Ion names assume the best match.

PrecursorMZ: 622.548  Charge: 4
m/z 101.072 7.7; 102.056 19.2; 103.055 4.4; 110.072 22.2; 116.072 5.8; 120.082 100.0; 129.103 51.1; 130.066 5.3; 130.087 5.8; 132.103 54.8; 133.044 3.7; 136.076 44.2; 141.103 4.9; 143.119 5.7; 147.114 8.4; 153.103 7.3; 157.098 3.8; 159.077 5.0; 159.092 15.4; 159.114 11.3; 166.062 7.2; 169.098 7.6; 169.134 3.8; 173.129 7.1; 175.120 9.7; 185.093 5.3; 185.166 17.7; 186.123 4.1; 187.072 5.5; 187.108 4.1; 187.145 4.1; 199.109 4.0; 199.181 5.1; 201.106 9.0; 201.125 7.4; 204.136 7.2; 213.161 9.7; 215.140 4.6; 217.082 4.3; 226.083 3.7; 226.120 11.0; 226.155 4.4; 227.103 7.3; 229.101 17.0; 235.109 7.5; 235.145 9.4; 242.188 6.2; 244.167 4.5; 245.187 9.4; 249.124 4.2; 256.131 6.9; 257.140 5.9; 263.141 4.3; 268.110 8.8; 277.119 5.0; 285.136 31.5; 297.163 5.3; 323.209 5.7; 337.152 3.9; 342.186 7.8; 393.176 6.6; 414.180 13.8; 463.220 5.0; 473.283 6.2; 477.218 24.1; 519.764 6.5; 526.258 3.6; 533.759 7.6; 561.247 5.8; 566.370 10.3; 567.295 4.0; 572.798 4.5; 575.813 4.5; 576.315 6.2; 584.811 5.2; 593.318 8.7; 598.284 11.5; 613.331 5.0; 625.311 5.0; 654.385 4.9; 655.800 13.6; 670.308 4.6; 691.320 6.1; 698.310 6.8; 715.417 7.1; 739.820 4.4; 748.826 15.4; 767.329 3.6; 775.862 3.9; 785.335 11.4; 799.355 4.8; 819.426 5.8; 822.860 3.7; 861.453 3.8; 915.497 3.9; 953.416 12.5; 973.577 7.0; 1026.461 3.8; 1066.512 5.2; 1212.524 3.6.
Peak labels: {"102.056": "imm(E)", "110.072": "imm(H)", "120.082": "imm(F)", "132.103": "y1", "141.103": "int(PA-CO)", "157.098": "int(SP-CO)", "159.077": "int(DA-CO)", "169.098": "int(PA)", "185.093": "int(SP)", "187.072": "int(DA)", "201.106": "int(PM-CO)", "226.155": "int(KP)", "229.101": "int(PM)", "245.187": "y2", "249.124": "int(EF-CO)", "256.131": "int(SPA)", "257.140": "a2", "277.119": "int(EF)", "285.136": "b2", "342.186": "int(PMI)", "393.176": "b6 2+", "414.180": "b3", "473.283": "y4", "477.218": "b8 2+", "533.759": "b9 2+", "561.247": "b4", "598.284": "b10 2+", "655.800": "b11 2+", "670.308": "a5", "691.320": "b12 2+", "698.310": "b5", "715.417": "y6", "739.820": "b13-H2O 2+", "748.826": "b13 2+", "767.329": "b6-H2O", "785.335": "b6", "953.416": "b8", "1066.512": "b9"}
Suggested sequence: FHEFHSPALEDADFENKPMIL
Confidence: 99%
Calculated monoisotopic mass: 2486.1576 Da; Intensity explained: 51%; Protein's organism: Homo sapiens; Observed mass: 2486.163 Da

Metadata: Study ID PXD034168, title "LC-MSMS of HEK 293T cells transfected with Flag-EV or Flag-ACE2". The specimen is from Homo sapiens. Proteins were digested with trypsin. Note that the data were acquired on Q Exactive HF with HCD fragmentation.